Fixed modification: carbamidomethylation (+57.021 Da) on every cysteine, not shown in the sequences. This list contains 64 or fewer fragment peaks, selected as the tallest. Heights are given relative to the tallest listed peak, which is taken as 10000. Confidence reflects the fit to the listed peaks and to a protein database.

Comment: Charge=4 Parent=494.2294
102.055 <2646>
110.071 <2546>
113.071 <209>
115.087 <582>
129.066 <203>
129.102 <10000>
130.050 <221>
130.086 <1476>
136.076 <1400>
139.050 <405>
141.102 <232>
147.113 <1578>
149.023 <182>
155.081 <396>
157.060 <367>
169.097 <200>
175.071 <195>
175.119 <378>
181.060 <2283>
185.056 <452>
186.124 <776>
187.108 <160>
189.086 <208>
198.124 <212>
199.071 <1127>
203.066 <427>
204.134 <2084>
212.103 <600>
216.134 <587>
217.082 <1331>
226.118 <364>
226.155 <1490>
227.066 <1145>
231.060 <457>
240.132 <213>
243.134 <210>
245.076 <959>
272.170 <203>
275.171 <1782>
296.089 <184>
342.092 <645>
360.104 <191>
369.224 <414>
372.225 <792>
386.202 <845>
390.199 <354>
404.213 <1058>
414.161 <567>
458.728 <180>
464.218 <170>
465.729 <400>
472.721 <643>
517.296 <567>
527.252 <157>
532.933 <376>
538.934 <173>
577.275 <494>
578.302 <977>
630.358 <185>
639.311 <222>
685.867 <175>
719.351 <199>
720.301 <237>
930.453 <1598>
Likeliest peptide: EDDEDSKPKPNSDLEAGK
Reliability: high
Molecular formula: C80H128N22O36
Calculated monoisotopic mass: 1972.8862 Da
Precursor mass error: +1.2 ppm
Backbone bonds with an ion: 11 of 17
Taxon: Homo sapiens
Neutral mass: 1972.888 Da
Annotated peaks: 129.102: y(1)-H2O, 102.055: a(1), 204.134: y(2), 275.171: y(3), 930.453: y(9), 147.113: y(1), 130.086: y(1)-NH3, 217.082: a(2), 227.066: b(2)-H2O, 404.213: y(4), 578.302: y(11)++, 245.076: b(2), 386.202: y(4)-H2O, 186.124: y(2)-H2O, 342.092: b(3)-H2O, 414.161: PNSD internal, 517.296: y(5), 577.275: y(16)+++, 465.729: y(9)++, 720.301: b(13)-H2O++, 639.311: PKPNSD internal, 719.351: y(7), 360.104: b(3), 685.867: y(13)++, 538.934: y(15)+++, 187.108: y(2)-NH3

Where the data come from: This one is from Homo sapiens. Sample details: run type: fraction series; material: post-mortem brain tissue; clinical group: dementia; fraction: ERLIC fraction 17. Protease used: trypsin. Fragmentation was done with HCD.